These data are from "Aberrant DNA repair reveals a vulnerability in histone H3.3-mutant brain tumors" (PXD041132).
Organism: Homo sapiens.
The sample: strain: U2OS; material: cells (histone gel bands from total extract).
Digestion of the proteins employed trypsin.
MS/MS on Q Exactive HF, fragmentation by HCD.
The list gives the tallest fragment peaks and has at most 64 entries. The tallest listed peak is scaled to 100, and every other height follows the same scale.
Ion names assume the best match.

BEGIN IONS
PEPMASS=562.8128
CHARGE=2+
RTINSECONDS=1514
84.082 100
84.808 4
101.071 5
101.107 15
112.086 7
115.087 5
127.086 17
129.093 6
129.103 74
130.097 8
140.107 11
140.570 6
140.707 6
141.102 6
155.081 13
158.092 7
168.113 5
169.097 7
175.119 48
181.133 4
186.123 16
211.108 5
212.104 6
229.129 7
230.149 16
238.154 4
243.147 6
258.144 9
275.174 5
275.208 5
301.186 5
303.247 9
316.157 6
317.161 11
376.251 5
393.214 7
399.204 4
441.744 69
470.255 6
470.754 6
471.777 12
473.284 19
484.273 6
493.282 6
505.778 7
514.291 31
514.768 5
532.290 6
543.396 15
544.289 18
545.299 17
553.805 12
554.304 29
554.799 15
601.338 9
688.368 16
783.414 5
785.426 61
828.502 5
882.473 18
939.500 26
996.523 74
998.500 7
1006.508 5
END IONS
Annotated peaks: {"175.119": "y1", "473.284": "y4", "601.338": "y5", "688.368": "y6", "785.426": "y7", "393.214": "y7++", "882.473": "y8", "441.744": "y8++", "939.500": "y9", "470.255": "y9++", "996.523": "y10", "186.123": "b2", "243.147": "b3", "158.092": "y1-NH3", "168.113": "b2-H2O", "169.097": "b2-NH3", "101.107": "a1", "553.805": "precursor-H2O++", "554.304": "precursor-NH3++", "127.086": "int. GP-CO", "155.081": "int. GP", "212.104": "int. GGP", "84.082": "Imm-K-NH3", "101.071": "Imm-Q", "112.086": "Imm-R-NH3", "470.754": "y9++ isotope"}
First choice: KGGPPSQGGK[Propionyl]R
Est. probability: 0.80
Observed mass: 1123.611 Da